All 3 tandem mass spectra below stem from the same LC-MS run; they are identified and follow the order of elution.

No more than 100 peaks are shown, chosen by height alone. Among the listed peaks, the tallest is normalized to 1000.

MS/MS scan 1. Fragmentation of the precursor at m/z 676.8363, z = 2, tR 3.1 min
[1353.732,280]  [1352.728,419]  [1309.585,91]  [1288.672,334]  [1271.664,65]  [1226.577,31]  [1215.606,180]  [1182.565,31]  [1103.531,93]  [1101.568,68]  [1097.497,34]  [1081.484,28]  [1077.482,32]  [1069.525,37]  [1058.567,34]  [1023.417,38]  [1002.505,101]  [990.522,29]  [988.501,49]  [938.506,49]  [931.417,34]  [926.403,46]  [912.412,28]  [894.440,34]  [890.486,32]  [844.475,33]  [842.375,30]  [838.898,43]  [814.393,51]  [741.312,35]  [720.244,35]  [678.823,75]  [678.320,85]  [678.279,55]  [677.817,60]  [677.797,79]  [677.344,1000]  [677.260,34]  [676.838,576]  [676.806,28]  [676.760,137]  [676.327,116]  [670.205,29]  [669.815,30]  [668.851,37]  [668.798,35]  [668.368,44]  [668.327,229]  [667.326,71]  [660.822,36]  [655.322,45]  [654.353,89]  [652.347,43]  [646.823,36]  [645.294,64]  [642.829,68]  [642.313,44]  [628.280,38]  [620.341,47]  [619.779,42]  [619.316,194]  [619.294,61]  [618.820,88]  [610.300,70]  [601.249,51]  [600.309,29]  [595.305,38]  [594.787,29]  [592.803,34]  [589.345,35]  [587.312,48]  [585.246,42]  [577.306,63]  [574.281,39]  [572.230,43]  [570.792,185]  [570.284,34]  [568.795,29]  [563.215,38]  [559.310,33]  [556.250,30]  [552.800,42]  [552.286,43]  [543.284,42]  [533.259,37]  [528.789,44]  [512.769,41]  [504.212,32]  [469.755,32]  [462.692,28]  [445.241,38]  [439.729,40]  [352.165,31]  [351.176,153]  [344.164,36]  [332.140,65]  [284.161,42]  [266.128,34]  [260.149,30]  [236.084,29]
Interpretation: HNVHVM(ox)NISTGK
Probability: 90%
Close rivals: nothing close
Modifications: oxidation on M6 | Precursor mass error: -6.4 ppm | Bonds covered: 4 of 11 | From protein: WD repeat-containing protein 13 (WDR13, Q9H1Z4) | Residues whose order the peaks leave open: H4-V5, M6-K12
Ions assigned:
351.18: b3+
559.31: a5+
570.28: b5-NH3+
587.31: b5+
594.79: b11-H2O++
668.33: prec-NH3++
676.84: prec++
938.51: y9-CH4SO+
1002.51: y9+
1101.57: y10+
1215.61: y11+

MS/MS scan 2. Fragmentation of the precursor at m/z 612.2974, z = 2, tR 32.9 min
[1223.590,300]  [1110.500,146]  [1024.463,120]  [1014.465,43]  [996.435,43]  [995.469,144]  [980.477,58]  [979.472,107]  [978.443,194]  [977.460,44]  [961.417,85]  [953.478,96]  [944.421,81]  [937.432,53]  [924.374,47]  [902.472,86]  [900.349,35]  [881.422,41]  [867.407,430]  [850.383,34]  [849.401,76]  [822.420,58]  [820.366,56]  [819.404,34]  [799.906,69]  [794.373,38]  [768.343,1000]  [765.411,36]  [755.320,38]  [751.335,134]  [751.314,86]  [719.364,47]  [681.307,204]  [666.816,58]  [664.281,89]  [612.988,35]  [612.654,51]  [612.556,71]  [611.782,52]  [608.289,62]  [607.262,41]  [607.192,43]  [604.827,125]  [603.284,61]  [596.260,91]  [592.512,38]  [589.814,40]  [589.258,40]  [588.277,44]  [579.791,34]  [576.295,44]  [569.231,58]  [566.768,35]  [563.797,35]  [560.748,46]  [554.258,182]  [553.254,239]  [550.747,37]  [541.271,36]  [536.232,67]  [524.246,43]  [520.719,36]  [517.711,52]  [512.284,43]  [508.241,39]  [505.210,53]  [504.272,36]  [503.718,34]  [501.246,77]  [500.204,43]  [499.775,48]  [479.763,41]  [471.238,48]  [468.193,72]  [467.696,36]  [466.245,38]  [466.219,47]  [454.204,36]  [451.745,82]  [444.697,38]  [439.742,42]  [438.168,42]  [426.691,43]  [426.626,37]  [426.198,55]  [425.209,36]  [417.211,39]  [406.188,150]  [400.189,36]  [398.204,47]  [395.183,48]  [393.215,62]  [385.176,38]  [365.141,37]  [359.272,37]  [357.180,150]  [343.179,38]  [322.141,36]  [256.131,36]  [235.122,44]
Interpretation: LDQVSQFGC(pam)R
Probability: 99%
Close rivals: nothing close
Modifications: propionamide on C9 | Precursor mass error: +3.1 ppm | Bonds covered: 7 of 9 | From protein: Protein O-GlcNAcase (OGA, O60502) | Residues whose order the peaks leave open: G8-R10
Ions assigned:
357.18: b3+
406.19: y3+
425.21: y7-H2O++
536.23: y4-NH3+
553.25: y4+
554.26: y4+ M+1
603.28: prec-H2O++
664.28: y5-NH3+
681.31: y5+
751.31: y6-NH3+
768.34: y6+
849.40: y7-H2O+
850.38: y7-NH3+
867.41: y7+
977.46: y8-H2O+
978.44: y8-NH3+
995.47: y8+
1110.50: y9+

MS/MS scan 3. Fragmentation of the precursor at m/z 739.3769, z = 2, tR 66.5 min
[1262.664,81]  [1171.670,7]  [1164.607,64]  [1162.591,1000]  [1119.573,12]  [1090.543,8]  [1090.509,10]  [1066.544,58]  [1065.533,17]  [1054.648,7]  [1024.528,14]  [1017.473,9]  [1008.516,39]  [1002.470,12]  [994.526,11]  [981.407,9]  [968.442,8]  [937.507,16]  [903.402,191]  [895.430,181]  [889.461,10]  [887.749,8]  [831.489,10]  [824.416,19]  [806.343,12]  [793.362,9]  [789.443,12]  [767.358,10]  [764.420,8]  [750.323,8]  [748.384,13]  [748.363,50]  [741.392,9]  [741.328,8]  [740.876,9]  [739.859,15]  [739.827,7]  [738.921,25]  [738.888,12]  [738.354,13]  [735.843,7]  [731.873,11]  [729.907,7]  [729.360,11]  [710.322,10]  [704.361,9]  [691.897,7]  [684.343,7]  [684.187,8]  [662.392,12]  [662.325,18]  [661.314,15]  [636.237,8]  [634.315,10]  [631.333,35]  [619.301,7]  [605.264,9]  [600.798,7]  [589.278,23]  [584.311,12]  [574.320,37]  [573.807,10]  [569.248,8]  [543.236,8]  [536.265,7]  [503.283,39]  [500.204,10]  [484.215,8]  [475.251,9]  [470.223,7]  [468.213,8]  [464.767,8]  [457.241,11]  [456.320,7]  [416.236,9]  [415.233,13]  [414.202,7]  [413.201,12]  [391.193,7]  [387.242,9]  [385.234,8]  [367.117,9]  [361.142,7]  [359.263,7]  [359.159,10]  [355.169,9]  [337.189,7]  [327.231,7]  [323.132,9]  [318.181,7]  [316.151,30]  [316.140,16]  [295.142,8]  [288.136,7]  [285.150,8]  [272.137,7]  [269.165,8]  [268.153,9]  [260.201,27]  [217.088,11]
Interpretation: SEVPGIFC(pam)AGADLK
Probability: 99%
Close rivals: nothing close
Modifications: propionamide on C8 | Precursor mass error: +7.4 ppm | Bonds covered: 9 of 13 | From protein: Methylglutaconyl-CoA hydratase, mitochondrial (AUH, Q13825) | Residues whose order the peaks leave open: S1-E2, G10-D12, L13-K14
Ions assigned:
260.20: y2+
316.15: b3+
318.18: int(GIF)
413.20: b4+
414.20: b4+ M+1
415.23: int(PGIF)
470.22: b5+
503.28: y5+
574.32: y6+
589.28: int(PGIFC(pam))
631.33: y12++
748.36: y7+
895.43: y8+
1008.52: y9+
1065.53: y10+
1162.59: y11+

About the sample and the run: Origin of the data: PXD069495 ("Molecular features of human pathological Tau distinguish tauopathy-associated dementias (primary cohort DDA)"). The sample analysed here came from Homo sapiens. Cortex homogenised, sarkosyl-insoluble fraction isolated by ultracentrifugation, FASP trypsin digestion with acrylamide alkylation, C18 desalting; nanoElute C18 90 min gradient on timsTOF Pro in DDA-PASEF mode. Sample details: material: cerebral cortex; clinical group: chronic traumatic encephalopathy; extract: sarkosyl-insoluble fraction. Proteins were cut into peptides with trypsin. Mass spectrometer used: timsTOF Pro.